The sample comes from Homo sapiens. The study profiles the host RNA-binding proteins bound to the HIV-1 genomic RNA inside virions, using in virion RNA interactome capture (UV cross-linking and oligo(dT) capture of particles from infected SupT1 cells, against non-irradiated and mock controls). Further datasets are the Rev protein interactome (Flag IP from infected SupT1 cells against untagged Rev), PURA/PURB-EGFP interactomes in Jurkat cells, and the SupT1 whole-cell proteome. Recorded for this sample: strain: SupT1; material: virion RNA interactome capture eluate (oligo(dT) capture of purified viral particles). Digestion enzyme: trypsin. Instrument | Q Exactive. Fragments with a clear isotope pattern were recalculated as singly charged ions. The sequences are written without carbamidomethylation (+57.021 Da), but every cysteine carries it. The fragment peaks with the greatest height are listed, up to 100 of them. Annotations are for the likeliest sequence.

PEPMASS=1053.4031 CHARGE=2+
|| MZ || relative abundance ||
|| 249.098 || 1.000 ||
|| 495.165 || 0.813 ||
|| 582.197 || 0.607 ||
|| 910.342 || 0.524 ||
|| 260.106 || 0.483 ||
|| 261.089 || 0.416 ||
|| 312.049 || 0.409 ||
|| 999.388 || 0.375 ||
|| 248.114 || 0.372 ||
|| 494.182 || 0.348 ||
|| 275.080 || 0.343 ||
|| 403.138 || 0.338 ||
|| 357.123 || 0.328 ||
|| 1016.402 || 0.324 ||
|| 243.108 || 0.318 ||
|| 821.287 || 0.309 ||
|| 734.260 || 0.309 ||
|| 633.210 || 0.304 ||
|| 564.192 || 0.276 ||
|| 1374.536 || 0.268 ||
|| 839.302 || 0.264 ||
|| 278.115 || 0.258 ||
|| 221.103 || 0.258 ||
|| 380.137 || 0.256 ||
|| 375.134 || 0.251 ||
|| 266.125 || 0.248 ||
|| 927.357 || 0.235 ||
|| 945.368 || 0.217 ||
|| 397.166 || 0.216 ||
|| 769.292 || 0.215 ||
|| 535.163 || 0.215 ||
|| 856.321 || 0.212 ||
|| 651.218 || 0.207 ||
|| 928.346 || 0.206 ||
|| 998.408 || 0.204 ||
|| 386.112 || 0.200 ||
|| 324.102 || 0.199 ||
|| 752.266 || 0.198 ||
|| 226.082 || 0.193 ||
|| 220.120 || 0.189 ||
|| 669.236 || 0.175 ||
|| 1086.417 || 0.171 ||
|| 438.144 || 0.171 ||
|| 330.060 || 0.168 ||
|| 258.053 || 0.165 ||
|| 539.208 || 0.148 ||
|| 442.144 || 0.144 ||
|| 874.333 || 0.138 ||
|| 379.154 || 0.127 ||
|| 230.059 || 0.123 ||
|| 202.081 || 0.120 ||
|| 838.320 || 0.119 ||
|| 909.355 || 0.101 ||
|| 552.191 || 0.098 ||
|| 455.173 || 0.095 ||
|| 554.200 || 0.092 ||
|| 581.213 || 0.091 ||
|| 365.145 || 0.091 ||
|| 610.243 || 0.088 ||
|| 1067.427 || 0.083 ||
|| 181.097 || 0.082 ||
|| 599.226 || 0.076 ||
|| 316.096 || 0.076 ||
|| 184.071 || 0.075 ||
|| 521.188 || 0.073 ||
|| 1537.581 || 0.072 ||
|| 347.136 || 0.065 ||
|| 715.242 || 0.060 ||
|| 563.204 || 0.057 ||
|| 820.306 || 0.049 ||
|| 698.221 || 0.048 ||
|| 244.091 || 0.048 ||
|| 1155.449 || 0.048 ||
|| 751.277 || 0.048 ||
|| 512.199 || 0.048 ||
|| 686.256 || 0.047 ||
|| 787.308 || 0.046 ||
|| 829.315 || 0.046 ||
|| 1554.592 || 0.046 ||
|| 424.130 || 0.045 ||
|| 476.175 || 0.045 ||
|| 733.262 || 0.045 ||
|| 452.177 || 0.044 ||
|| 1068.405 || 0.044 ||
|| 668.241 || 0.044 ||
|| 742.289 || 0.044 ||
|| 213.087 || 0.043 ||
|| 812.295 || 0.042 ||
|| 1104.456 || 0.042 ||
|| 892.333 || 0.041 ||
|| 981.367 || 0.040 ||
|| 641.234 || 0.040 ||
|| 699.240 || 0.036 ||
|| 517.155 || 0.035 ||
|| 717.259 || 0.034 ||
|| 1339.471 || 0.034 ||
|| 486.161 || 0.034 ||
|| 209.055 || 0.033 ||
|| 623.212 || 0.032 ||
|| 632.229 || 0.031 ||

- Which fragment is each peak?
  278.115 is y(2) | 552.191 is y(4) | 715.242 is y(5) | 266.125 is b(2) | 397.166 is b(3) | 512.199 is b(4) | 599.226 is b(5) | 686.256 is b(6) | 787.308 is b(7) | 874.333 is b(8) | 945.368 is b(9) | 1016.402 is b(10) | 1554.592 is b(15) | 260.106 is y(2)-H2O | 261.089 is y(2)-NH3 | 375.134 is y(3)-NH3 | 535.163 is y(4)-NH3 | 698.221 is y(5)-NH3 | 248.114 is b(2)-H2O | 249.098 is b(2)-NH3 | 379.154 is b(3)-H2O | 380.137 is b(3)-NH3 | 494.182 is b(4)-H2O | 495.165 is b(4)-NH3 | 581.213 is b(5)-H2O | 582.197 is b(5)-NH3 | 668.241 is b(6)-H2O | 669.236 is b(6)-NH3 | 769.292 is b(7)-H2O | 856.321 is b(8)-H2O | 927.357 is b(9)-H2O | 928.346 is b(9)-NH3 | 998.408 is b(10)-H2O | 999.388 is b(10)-NH3 | 1086.417 is b(11)-NH3 | 1374.536 is b(14)-NH3 | 1537.581 is b(15)-NH3 | 184.071 is int(SN-H2O) | 202.081 is int(SN) | 243.108 is int(NQ) | 275.080 is int(CN) | 324.102 is int(YC) | 347.136 is int(SNY-H2O) | 365.145 is int(SNY) | 403.138 is int(CNQ) | 438.144 is int(NYC) | 452.177 is int(SSNY)

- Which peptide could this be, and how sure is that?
  1) QHMDSSTSAASSSNYCNQM: 0.99